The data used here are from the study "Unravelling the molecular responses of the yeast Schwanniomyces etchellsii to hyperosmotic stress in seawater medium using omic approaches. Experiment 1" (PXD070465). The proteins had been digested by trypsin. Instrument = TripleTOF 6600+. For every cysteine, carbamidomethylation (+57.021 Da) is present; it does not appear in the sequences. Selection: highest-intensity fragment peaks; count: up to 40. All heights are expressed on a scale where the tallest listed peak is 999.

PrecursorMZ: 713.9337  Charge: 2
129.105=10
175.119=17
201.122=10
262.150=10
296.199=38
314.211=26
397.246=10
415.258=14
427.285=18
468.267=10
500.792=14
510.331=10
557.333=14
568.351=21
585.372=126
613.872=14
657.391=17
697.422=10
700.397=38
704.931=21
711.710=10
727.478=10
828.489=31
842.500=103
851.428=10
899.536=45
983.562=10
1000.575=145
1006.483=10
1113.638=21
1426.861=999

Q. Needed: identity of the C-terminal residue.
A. The residue is arginine (R).

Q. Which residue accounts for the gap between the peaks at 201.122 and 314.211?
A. Delta = 113.089; match: leucine or isoleucine (L/I) (residue mass 113.084).

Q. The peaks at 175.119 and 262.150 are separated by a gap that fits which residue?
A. The separation is 87.031, consistent with serine (S) at residue mass 87.032.

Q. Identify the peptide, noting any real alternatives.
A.
- LSLLTAKDPLLSR | 99%

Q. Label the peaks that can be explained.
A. y1+ at 175.119; b2+ at 201.122; y2+ at 262.150; b3-H2O+ at 296.199; b3+ at 314.211; b4+ at 427.285; y9++ at 500.792; b5-H2O+ at 510.331; y10++ at 557.333; y5-NH3+ at 568.351; y5+ at 585.372; y11++ at 613.872; y12++ at 657.391; y6+ at 700.397; precursor-H2O++ at 704.931; b7+ at 727.478; y7+ at 828.489; b8+ at 842.500; y8+ at 899.536; y9-NH3+ at 983.562; y9+ at 1000.575; precursor+ at 1426.861

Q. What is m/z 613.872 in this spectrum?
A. m/z 613.872 is due to y11++, that is, the last 11 residues (LLTAKDPLLSR), charge 2+.

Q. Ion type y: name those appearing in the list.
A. y1, y2, y5, y6, y7, y8, y9, y10, y11 and y12.

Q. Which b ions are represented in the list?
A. b2, b3, b4, b7 and b8.

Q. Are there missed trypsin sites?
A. Cleavage was missed after K7, for a total of 1.